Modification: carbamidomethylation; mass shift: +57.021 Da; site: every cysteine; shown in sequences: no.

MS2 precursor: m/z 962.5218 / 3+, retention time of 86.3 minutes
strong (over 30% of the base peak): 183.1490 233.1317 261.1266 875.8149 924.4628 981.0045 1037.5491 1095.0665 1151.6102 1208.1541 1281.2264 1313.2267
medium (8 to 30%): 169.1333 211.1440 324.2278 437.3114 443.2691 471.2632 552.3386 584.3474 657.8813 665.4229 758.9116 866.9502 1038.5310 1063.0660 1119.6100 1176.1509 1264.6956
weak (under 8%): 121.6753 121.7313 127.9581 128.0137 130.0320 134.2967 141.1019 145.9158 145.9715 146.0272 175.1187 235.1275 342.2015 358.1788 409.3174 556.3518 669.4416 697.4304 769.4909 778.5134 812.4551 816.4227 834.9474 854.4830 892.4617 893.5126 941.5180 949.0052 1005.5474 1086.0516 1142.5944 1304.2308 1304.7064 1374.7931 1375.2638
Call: M(ox)LPILLDLLDTDSDM(ox)ELRPLTGLLR, very high, 99%
Precursor error: +5.1 ppm; Intensity explained: 87%; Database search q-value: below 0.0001; Precursor neutral mass: 2884.544 Da; Order taken from the database: M1-L2, S13-D14, M15-R18, P19-L24
Matched peaks: 175.1187 = y1 | 183.1490 = internal-LP-CO | 211.1440 = internal-LP | 233.1317 = a2 | 261.1266 = b2 | 324.2278 = internal-LPI | 342.2015 = internal-LLD | 358.1788 = b3 | 437.3114 = internal-LPIL | 443.2691 = a4 | 471.2632 = b4 | 552.3386 = internal-PILLD | 556.3518 = a5 | 584.3474 = b5 | 657.8813 = y11++ | 665.4229 = internal-PILLDL | 669.4416 = a6 | 697.4304 = b6 | 758.9116 = y13++ | 769.4909 = y7 | 812.4551 = b7 | 816.4227 = y14++ | 834.9474 = y15-CH4SO++ | 866.9502 = y15++ | 875.8149 = y23+++ | 892.4617 = y16-CH4SO++ | 924.4628 = y16++ | 949.0052 = y17-CH4SO++ | 981.0045 = y17++ | 1005.5474 = y18-CH4SO++ | 1037.5491 = y18++ | 1063.0660 = y19-CH4SO++ | 1086.0516 = y19-H2O++ | 1095.0665 = y19++ | 1119.6100 = y20-CH4SO++ | 1142.5944 = y20-H2O++ | 1151.6102 = y20++ | 1176.1509 = y21-CH4SO++ | 1208.1541 = y21++ | 1264.6956 = y22++ | 1304.7064 = y23-NH3++ | 1313.2267 = y23++

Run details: Biological source: Scophthalmus maximus. The sample: material: liver lipid droplets; time: 48 hours post-injection; treatment: PBS injection (control). Protein digestion was performed with trypsin. Which instrument and fragmentation? Q Exactive HF and HCD.